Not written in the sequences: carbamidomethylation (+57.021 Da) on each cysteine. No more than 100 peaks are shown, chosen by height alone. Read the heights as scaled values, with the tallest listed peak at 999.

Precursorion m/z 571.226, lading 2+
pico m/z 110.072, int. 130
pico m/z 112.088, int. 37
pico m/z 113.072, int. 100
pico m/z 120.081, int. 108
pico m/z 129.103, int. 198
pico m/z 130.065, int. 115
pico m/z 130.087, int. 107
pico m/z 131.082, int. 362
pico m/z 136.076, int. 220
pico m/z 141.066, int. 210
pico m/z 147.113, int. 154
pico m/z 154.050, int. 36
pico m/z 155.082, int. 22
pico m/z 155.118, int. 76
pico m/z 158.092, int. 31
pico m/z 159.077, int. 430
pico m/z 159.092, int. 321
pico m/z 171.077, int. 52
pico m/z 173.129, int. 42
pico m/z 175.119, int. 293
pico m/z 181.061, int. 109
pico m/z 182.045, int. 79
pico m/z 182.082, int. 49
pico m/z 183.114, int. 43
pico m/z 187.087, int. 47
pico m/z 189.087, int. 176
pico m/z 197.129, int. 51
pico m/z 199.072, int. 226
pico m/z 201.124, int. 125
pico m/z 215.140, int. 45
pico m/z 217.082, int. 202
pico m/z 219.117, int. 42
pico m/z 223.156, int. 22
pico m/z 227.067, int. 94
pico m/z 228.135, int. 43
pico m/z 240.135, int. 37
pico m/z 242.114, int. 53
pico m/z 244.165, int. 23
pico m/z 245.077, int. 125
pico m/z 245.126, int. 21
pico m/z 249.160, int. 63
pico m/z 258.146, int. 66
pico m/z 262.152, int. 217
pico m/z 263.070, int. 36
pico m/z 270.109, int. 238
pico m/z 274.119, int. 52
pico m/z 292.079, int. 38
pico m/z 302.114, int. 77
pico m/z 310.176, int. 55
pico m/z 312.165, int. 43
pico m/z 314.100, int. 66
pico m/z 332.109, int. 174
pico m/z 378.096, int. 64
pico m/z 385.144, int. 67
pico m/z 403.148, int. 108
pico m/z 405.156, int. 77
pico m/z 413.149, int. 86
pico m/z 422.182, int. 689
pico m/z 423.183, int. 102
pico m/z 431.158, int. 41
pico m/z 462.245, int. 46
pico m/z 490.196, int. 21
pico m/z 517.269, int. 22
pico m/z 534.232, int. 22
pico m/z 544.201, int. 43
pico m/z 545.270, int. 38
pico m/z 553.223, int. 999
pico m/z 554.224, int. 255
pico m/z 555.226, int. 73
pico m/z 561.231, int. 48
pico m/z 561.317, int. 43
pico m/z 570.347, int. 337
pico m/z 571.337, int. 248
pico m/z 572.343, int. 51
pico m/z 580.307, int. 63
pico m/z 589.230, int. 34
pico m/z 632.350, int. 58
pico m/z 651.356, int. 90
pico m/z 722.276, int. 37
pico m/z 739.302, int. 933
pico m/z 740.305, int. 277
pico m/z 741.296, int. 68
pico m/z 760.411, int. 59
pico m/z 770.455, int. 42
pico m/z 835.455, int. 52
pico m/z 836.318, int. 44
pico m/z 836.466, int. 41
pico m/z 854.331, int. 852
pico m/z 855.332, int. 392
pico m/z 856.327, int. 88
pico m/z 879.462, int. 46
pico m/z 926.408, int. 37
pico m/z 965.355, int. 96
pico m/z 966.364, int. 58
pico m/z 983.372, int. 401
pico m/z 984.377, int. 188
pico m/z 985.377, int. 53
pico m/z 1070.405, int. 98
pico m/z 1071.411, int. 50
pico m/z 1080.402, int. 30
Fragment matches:
m/z 112.088: Imm-R-NH3
m/z 131.082: a2
m/z 141.066: b2-H2O
m/z 158.092: y1-NH3
m/z 159.077: b2
m/z 159.092: Imm-W
m/z 175.119: y1
m/z 189.087: internal-SE-CO
m/z 199.072: internal-SE-H2O
m/z 217.082: internal-SE
m/z 227.067: internal-ED-H2O
m/z 245.077: internal-ED
m/z 245.126: y2-NH3
m/z 262.152: y2
m/z 270.109: b3-H2O
m/z 274.119: internal-DW-CO
m/z 292.079: internal-MC
m/z 302.114: internal-DW
m/z 314.100: internal-SED-H2O
m/z 332.109: internal-SED
m/z 403.148: b4
m/z 405.156: y3-NH3
m/z 413.149: internal-EDW-H2O
m/z 422.182: y3
m/z 423.183: y3+i
m/z 431.158: internal-EDW
m/z 553.223: y4
m/z 554.224: y4+i
m/z 555.226: y4+2i
m/z 561.231: a5
m/z 589.230: b5
m/z 722.276: y5-NH3
m/z 739.302: y5
m/z 740.305: y5+i
m/z 836.318: y6-H2O
m/z 854.331: y6
m/z 855.332: y6+i
m/z 965.355: y7-H2O
m/z 966.364: y7-H2O+i
m/z 983.372: y7
m/z 984.377: y7+i
m/z 985.377: y7+2i
m/z 1070.405: y8
m/z 1071.411: y8+i
Shortlist: {"ASEDWMCSR": "99%"}
PTMs: only the fixed ones
Monoisotopic mass: 1140.4328 Da
Backbone bonds with an ion: 8 of 8
Protein match: Lysine-specific demethylase 4A (KDM4A, O75164)
Position in protein: 757-765
Taxon: Homo sapiens
Residues whose order the peaks leave open: none

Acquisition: Sample from Homo sapiens. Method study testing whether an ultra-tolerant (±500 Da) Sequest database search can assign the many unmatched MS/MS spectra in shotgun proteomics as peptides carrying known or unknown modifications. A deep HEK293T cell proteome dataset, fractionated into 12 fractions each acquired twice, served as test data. Conditions of this sample: strain: HEK293T; material: cells; method: Q Exactive, data-dependent MS/MS. The proteins were cleaved with trypsin. The data were collected using HCD fragmentation.